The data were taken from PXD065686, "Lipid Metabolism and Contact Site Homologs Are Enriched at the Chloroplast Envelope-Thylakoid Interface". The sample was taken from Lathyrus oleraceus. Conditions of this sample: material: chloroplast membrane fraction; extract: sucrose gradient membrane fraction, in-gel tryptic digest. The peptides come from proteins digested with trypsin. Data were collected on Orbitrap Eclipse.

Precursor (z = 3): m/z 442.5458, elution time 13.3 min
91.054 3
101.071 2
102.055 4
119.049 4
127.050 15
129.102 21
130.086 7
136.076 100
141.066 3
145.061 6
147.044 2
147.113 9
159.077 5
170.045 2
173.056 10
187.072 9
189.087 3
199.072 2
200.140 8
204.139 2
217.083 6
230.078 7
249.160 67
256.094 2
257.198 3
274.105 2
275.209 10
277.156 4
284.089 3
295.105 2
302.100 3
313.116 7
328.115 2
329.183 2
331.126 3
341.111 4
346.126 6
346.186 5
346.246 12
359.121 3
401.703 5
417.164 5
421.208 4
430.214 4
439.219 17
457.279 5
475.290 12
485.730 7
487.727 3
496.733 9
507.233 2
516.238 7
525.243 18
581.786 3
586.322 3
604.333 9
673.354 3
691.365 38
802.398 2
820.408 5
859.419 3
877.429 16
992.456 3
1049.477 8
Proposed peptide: YIGDGESEEAKK
Posterior probability: 99%
Formula: C56H88N14O23
Calculated mass: 1324.6147 Da
Precursor error: +0.7 ppm
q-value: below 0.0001
Precursor neutral mass: 1324.616 Da
Order taken from the database: none
Assignments: {"102.055": "imm(E)", "129.102": "y1-H2O", "130.086": "y1-NH3", "136.076": "imm(Y)", "145.061": "int(GD-CO)", "147.113": "y1", "159.077": "int(GE-CO)", "173.056": "int(GD)", "187.072": "int(GE)", "189.087": "int(ES-CO)", "199.072": "int(ES-H2O)", "200.140": "int(AK)", "217.083": "int(ES)", "230.078": "int(GDG)", "249.160": "a2", "256.094": "int(GES-H2O)", "257.198": "y2-H2O", "274.105": "int(GES)", "275.209": "y2", "277.156": "b2", "284.089": "int(DGE-H2O)", "302.100": "int(DGE)", "328.115": "int(ESE-H2O)", "329.183": "int(EAK)", "346.126": "int(ESE)", "346.186": "y6²⁺", "346.246": "y3", "359.121": "int(GDGE)", "401.703": "y7-H2O²⁺", "417.164": "int(SEEA)", "430.214": "y8-H2O²⁺", "439.219": "y8²⁺", "457.279": "y4-H2O", "475.290": "y4", "487.727": "y9-H2O²⁺", "496.733": "y9²⁺", "516.238": "y10-H2O²⁺", "525.243": "y10²⁺", "581.786": "y11²⁺", "586.322": "y5-H2O", "604.333": "y5", "673.354": "y6-H2O", "691.365": "y6", "802.398": "y7-H2O", "820.408": "y7", "859.419": "y8-H2O", "877.429": "y8", "992.456": "y9", "1049.477": "y10"}